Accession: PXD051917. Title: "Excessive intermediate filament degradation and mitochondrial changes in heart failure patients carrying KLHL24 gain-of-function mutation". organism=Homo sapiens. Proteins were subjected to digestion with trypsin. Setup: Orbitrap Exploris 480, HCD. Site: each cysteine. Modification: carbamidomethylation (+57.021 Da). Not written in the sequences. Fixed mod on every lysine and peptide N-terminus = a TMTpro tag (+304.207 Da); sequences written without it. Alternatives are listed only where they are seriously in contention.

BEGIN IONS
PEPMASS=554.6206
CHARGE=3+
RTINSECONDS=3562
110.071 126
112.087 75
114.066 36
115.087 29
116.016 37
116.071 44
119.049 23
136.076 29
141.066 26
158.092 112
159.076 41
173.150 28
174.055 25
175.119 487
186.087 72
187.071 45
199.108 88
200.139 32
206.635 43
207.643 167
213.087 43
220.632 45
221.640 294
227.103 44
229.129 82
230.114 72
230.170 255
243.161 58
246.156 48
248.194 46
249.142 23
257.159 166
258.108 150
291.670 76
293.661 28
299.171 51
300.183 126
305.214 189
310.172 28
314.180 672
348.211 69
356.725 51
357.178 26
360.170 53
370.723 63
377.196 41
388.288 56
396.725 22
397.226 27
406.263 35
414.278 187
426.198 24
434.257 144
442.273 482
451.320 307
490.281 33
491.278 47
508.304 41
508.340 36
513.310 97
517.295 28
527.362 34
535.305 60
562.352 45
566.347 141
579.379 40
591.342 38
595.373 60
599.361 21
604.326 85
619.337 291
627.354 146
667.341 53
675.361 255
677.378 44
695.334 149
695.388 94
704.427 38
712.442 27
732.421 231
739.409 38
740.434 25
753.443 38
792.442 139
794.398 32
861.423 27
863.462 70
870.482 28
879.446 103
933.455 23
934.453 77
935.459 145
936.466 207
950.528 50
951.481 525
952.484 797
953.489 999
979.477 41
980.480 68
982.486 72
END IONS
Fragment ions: {"y1": 451.320, "y2": 579.379, "y3": 739.409, "b1": 434.257, "b2": 535.305, "b3": 695.334, "b4": 794.398, "y2-17": 562.352, "b2-18": 517.295, "a1": 406.263, "a3": 667.341, "tag ion": 305.214}
Peptide: ETCVECQK
Certainty: highly likely
Theoretical neutral mass: 1660.8410 Da | Error: -0.6 ppm | Bonds covered: 7 of 7 | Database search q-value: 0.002 | Species: Homo sapiens | Residues whose order the peaks leave open: none